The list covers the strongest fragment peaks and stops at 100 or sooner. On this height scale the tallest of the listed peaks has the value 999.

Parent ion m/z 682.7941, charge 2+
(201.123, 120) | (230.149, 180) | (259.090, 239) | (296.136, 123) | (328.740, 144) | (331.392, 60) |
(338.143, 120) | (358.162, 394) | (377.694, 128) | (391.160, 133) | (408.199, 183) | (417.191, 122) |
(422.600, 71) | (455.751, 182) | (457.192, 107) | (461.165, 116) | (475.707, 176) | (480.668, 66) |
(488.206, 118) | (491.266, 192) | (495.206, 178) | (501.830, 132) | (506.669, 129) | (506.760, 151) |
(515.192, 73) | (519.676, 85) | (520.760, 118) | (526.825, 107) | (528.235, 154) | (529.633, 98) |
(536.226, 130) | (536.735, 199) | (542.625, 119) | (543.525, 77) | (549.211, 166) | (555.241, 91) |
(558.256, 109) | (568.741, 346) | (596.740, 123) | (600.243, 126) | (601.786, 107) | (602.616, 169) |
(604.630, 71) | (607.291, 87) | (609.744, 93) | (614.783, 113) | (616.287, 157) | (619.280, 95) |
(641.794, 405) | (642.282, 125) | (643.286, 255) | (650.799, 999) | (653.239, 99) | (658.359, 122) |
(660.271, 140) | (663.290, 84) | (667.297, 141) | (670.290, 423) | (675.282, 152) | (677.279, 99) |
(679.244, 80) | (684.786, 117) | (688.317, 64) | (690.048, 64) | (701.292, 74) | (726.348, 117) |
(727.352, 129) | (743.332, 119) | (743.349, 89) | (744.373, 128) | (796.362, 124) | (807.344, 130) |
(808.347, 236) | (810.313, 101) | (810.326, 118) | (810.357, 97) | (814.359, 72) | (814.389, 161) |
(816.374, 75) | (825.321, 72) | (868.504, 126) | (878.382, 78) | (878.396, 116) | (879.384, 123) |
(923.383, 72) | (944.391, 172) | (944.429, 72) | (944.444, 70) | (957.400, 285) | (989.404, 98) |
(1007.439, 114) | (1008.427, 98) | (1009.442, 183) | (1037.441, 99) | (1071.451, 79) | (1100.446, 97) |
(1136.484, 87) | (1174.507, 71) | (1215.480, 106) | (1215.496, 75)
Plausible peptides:
1. (fo)-TVEEAHDFNM(ox)K (0.90)
Elemental formula: C57H85N15O22S; Precursor mass error: +1.6 ppm; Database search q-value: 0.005; Protein: DNA-directed RNA polymerase II subunit RPB2 (RPB2, P08518); Protein positions: 435-445; Organism: Saccharomyces cerevisiae; Residues whose order the peaks leave open: T1-V2
Labelled peaks:
650.799: precursor-CH4SO^2
670.290: y5
358.162: b3
568.741: y9^2
957.400: b8
491.266: y4-CH4SO
408.199: y3
230.149: y2-CH4SO
495.206: y8-H2O^2
814.389: y7-CH4SO
391.160: y3-NH3
536.226: b9^2
807.344: y6
201.123: a2
810.326: b7
1007.439: y8
677.279: b6-H2O
989.404: y8-H2O
609.744: b10^2
743.349: y6-CH4SO
1136.484: y9
1071.451: b9
878.382: y7

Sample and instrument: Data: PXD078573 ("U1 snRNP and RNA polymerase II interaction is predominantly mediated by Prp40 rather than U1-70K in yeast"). Species sampled: Saccharomyces cerevisiae. The sample: material: purified pol II–Prp40 FF4-6 complex; extract: size-exclusion enriched crosslinked peptides. The protein sample was treated with trypsin for digestion. MS/MS acquired on timsTOF SCP.